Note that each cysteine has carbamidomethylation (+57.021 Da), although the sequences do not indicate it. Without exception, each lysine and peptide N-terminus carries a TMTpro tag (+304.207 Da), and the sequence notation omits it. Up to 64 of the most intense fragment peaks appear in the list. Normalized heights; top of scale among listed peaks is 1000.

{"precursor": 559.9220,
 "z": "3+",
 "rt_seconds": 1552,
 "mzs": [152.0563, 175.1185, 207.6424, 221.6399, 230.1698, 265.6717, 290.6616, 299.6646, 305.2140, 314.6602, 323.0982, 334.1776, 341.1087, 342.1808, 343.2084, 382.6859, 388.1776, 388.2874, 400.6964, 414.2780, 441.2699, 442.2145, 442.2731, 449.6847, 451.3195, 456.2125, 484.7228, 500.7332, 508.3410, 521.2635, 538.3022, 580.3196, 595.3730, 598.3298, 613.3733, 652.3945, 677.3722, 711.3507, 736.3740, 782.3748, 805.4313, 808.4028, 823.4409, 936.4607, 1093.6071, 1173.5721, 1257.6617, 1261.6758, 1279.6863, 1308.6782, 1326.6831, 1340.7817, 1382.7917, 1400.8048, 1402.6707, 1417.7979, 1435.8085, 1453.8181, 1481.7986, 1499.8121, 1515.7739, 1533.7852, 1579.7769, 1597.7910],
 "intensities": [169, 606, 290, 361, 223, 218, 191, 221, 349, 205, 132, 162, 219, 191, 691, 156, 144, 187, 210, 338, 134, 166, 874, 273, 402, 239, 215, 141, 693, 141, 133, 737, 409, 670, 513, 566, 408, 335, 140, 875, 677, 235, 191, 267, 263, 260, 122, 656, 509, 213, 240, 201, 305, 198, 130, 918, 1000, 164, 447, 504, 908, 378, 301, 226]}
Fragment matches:
175.1185  y1 +R
343.2084  y3 +PA
388.1776  b3^2 +M[Oxidation]RS[Phospho]
500.7332  b5^2 +PQ
580.3196  y6-98
290.6616  y6-98^2
805.4313  y8-98
677.3722  b3-98
711.3507  b3-64
808.4028  b4-64
936.4607  b5-64
305.2140  cleaved tag
Shortlist:
#1 M[Oxidation]RS[Phospho]PQPAS[Phospho]PAR: 0.90
Mods: oxidation on M1, phosphorylation on S3 and phosphorylation on S8 | Monoisotopic mass: 1676.7431 Da | Precursor mass error: +0.6 ppm | Bonds covered: 4 of 10 | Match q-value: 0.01 | Neutral mass: 1676.744 Da

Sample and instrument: Derived from Mus musculus. The protein sample was treated with trypsin for digestion. Recorded on Orbitrap Fusion Lumos.